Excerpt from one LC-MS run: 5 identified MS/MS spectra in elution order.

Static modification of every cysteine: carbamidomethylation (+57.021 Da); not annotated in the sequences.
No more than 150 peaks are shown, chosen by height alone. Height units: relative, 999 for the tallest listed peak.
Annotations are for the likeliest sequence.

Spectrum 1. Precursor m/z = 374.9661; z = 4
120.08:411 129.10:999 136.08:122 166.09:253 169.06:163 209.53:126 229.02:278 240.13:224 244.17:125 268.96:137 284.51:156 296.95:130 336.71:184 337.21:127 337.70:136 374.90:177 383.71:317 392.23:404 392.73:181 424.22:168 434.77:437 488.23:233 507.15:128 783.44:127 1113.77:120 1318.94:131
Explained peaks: y2 244.17; y4 488.23; b6 783.44; b6++ 392.23; b8+++ 337.21; b2-H2O 240.13; b6-NH3++ 383.71; b6++ isotope 392.73
Match: KEIRQQILDEKP - 0.90
Share of listed intensity explained: 29%

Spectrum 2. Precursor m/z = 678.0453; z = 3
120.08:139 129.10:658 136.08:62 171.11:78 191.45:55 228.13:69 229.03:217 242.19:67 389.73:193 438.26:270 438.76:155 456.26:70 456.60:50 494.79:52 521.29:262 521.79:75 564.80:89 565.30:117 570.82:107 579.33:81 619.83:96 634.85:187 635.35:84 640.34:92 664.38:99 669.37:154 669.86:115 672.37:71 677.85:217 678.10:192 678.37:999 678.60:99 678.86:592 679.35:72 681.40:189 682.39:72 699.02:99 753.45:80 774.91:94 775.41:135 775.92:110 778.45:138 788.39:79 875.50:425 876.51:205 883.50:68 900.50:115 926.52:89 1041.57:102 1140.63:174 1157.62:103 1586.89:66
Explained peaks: y4 456.26; y6 681.40; y7 778.45; y7++ 389.73; y8 875.50; y8++ 438.26; y11++ 640.34; y14++ 774.91; y17+++ 635.35; b2 242.19; b7 753.45; b10 1157.62; y6-NH3 664.38; b8-NH3 883.50; p-NH3+++ 672.37; immonium F 120.08; y8++ isotope 438.76; y14++ isotope 775.41; y8 isotope 876.51
Match: KILEPTAFQEPPPKPSRP - 0.90
Share of listed intensity explained: 32%

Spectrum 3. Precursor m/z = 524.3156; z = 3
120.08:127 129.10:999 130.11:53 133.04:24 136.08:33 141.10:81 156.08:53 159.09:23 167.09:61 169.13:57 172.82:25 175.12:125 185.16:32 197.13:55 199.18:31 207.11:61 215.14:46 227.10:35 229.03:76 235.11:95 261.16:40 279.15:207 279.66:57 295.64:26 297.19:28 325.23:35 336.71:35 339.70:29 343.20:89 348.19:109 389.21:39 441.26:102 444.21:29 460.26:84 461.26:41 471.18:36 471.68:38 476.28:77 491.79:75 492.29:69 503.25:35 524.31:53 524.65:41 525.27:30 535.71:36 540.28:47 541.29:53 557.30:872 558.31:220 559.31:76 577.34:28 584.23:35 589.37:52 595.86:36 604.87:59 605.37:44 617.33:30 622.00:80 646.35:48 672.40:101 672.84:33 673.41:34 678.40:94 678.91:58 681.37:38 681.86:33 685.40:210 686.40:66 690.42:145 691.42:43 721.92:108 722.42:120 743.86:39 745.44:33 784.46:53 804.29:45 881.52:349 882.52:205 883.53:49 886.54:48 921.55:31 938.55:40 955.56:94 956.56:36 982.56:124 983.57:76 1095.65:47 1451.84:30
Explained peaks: y1 175.12; y3 389.21; y4 460.26; y5 557.30; y5++ 279.15; y6 685.40; y6++ 343.20; y7 784.46; y8 881.52; y8++ 441.26; y9 982.56; y9++ 491.79; y10 1095.65; y11++ 604.87; y12++ 678.40; y13++ 721.92; b4 476.28; b5 589.37; b6 690.42; b8 886.54; y11-H2O++ 595.86; b6-H2O 672.40; int(PV-CO) 169.13; int(PV) 197.13; int(SF-CO) 207.11; int(IT) 215.14; int(SF) 235.11; int(FL) 261.16; int(KPA) 297.19; int(PVK) 325.23; int(SFL) 348.19; immonium F 120.08; y5++ isotope 279.66; y9++ isotope 492.29; y5 isotope 558.31; y5 2nd isotope 559.31; y11++ isotope 605.37; b6-H2O isotope 673.41; y12++ isotope 678.91; y6 isotope 686.40; b6 isotope 691.42; y13++ isotope 722.42; y8 isotope 882.52; y8 2nd isotope 883.53; y9 isotope 983.57
Match: KSFLITPVKPAVDR - 0.99
Share of listed intensity explained: 64%

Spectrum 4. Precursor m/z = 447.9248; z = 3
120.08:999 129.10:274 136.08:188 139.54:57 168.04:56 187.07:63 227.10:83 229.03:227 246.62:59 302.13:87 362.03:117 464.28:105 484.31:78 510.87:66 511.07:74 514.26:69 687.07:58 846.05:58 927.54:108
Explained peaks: y3 302.13; b4 484.31; b8 927.54; b8++ 464.28; y2-H2O 187.07
Match: KIEIKLSDIPEG - 0.90
Share of listed intensity explained: 16%

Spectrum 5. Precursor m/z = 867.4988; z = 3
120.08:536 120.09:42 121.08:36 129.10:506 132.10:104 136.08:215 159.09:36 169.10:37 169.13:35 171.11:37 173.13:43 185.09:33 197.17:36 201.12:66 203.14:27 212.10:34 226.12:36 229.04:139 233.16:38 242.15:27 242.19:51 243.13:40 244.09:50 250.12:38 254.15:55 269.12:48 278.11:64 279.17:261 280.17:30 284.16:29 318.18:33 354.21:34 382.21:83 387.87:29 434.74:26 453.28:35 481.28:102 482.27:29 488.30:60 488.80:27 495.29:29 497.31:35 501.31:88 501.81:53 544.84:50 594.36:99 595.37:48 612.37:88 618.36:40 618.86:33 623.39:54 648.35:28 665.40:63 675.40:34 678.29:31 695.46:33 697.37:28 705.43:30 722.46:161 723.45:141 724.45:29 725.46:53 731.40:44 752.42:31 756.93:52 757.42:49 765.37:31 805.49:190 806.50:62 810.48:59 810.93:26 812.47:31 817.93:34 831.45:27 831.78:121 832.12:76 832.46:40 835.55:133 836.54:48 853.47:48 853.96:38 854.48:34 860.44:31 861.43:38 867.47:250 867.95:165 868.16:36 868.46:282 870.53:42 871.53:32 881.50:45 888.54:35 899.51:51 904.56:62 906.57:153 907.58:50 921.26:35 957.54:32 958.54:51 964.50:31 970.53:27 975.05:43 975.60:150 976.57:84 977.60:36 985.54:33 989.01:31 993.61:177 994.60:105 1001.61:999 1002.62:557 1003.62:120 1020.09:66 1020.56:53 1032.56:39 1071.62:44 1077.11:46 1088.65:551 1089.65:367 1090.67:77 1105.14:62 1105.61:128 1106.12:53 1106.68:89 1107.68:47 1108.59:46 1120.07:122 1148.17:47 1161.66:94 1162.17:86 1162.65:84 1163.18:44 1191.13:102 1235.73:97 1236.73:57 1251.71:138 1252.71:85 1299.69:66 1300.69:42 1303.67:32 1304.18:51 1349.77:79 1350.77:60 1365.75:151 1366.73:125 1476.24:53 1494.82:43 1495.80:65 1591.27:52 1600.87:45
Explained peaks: y1 132.10; y2 279.17; y7 805.49; y8 904.56; y9 1001.61; y9++ 501.31; y10 1088.65; y11 1251.71; y12 1365.75; y13 1494.82; b2 242.19; b4 453.28; b6 623.39; b7 722.46; b8 835.55; b9 906.57; b10 993.61; b10++ 497.31; b11 1106.68; b12 1235.73; b12++ 618.36; b13 1349.77; b13++ 675.40; b14++ 756.93; b19++ 1020.09; b21++ 1105.14; b22++ 1161.66; y10-NH3 1071.62; b7-NH3 705.43; b10-H2O 975.60; b10-NH3 976.57; b10-H2O++ 488.30; b11-H2O++ 544.84; b14-NH3 1495.80; int(GL) 171.11; int(SL-CO) 173.13; int(SP) 185.09; int(SL) 201.12; int(PN) 212.10; int(LE) 243.13; int(EN) 244.09; int(NY-CO) 250.12; int(PNG) 269.12; int(NY) 278.11; int(SPV) 284.16; int(GLF) 318.18; int(LPNG) 382.21; int(PNGLV) 481.28; int(PNGLVI) 594.36; immonium F 120.08; immonium Y 136.08; immonium F isotope 121.08; y2 isotope 280.17; b10-H2O++ isotope 488.80; y9++ isotope 501.81; b12++ isotope 618.86; b7 isotope 723.45; b7 2nd isotope 724.45; b14++ isotope 757.42; y7 isotope 806.50; b8 isotope 836.54; b9 isotope 907.58; y9 isotope 1002.62; y9 2nd isotope 1003.62; y10 isotope 1089.65; b11 isotope 1107.68; b22++ isotope 1162.17; b12 isotope 1236.73; y11 isotope 1252.71; b13 isotope 1350.77
Match: KLPNGLVIASLENYSPVSRIGLFI - 0.99
Share of listed intensity explained: 62%

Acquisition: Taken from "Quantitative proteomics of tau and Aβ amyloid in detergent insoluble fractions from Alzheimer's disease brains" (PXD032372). The sample originates from Homo sapiens. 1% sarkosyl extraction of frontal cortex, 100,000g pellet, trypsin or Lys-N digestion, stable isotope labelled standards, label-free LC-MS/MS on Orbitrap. Sample details: material: frontal cortex; clinical group: Alzheimer's disease. Proteolysis was carried out with Lys-N. Acquired on Orbitrap Eclipse with HCD.